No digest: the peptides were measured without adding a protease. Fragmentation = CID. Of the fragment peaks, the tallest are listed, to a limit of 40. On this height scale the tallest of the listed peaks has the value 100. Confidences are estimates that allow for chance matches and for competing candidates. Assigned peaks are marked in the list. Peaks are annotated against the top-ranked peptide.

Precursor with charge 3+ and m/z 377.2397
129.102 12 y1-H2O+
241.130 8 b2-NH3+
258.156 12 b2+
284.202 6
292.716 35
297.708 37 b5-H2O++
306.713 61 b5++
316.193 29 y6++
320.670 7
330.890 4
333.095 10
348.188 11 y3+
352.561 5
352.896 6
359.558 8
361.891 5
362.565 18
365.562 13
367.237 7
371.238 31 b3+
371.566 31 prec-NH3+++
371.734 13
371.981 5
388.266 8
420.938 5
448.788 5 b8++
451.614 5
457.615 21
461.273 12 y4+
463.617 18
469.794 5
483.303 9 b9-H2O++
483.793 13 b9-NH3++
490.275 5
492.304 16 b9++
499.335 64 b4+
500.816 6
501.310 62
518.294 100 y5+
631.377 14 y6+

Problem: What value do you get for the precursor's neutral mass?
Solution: Evaluating 3 × (m/z − 1.00728) gives 1128.697 Da.

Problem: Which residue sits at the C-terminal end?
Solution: Lysine, i.e. K.

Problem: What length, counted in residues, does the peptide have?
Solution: Residues: 10.

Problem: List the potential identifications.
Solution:
1. TRIKIGLNSK (confident)

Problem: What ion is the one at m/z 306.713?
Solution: The peak at m/z 306.713 belongs to b5++, i.e. the first 5 residues (TRIKI), charge 2+.

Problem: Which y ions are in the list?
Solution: y3, y4, y5 and y6.